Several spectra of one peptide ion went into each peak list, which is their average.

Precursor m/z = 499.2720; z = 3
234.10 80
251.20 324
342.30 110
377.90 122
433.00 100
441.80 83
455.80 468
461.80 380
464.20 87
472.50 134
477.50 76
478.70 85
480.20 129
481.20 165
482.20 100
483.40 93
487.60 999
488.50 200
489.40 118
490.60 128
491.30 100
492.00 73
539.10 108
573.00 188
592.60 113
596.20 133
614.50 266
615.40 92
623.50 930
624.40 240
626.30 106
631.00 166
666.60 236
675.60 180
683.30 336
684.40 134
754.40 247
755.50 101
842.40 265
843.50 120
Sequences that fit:
* IHTYVQAGSHIAAK (very high)
Modified residues: none | Formula: C67H106N20O19 | Matched intensity: 47% | Cleavages seen: 9 of 13 | Source protein: Catalase (Cat, P04762)
Peak identities:
mz,ion
623.50,y12^2+
461.80,y13^3+
683.30,y7
251.20,b2
614.50,b5 or y12-H2O^2+
754.40,y8
573.00,y11^2+
675.60,b13^2+
631.00,b12-H2O^2+
684.40,y7 13C
377.90,y8^2+
342.30,y7^2+
626.30,y6
755.50,y8 13C
491.30,y10^2+
441.80,y9^2+

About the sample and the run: Species: Rattus norvegicus. Ion dissociation was performed by CID. Low-resolution MS/MS; allow 0.5 m/z on fragment masses.